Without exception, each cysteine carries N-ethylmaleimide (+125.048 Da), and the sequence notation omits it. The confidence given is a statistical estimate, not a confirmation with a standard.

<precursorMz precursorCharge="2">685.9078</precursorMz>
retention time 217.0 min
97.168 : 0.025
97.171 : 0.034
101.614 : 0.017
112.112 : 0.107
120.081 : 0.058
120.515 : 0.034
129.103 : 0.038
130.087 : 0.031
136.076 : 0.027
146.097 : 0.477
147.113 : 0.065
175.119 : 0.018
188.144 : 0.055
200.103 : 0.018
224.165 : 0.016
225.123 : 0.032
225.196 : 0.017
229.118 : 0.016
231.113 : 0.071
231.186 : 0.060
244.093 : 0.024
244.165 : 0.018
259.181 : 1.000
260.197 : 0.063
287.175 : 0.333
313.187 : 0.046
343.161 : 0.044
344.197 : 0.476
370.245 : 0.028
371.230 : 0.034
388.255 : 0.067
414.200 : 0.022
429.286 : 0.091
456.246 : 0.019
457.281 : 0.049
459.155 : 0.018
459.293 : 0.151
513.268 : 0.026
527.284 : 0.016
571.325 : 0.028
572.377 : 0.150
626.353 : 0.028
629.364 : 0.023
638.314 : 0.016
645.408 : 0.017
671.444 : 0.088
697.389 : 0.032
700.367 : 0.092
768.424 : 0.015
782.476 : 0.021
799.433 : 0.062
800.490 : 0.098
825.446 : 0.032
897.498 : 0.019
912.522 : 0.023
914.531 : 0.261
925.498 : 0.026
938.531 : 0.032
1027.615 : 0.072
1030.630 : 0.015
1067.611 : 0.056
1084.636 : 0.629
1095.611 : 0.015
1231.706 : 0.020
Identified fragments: 112.112: a1, 120.081: imm. F, 129.103: y1-H2O, 130.087: y1-NH3, 147.113: y1, 200.103: internal AQ, 229.118: internal EV, 244.093: internal NE, 259.181: a2, 260.197: y2, 287.175: b2, 313.187: internal LAQ, 343.161: internal NEV, 344.197: b3, 370.245: y3-H2O, 371.230: y3-NH3, 388.255: y3, 414.200: internal GLNE, 429.286: a4, 456.246: internal LNEV, 457.281: b4, 459.293: y4, 571.325: b5, 572.377: y5, 671.444: y6, 700.367: b6, 782.476: y7-H2O, 799.433: b7, 800.490: y7, 897.498: y8-NH3, 912.522: b8, 914.531: y8, 1027.615: y9, 1067.611: y10-NH3, 1084.636: y10, 1231.706: y11
First choice: (+26.02)-IFGLNEVLAQIK
Reliability: 85%
Next best: something else (15%)
Modified residues: an acetaldehyde adduct on the N-terminus
Theoretical neutral mass: 1369.7969 Da
Precursor mass error: +3.0 ppm
Matched intensity: 78%
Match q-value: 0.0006
Order not fixed by the main ion series: none

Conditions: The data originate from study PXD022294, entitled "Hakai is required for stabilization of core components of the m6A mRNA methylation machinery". The analysed material came from Drosophila melanogaster. Sample details: strain: S2R+; material: cells; genotype: control knockdown (lacZ dsRNA). The digestion used trypsin. The instrument in this experiment was Q Exactive Plus; ions were fragmented by HCD.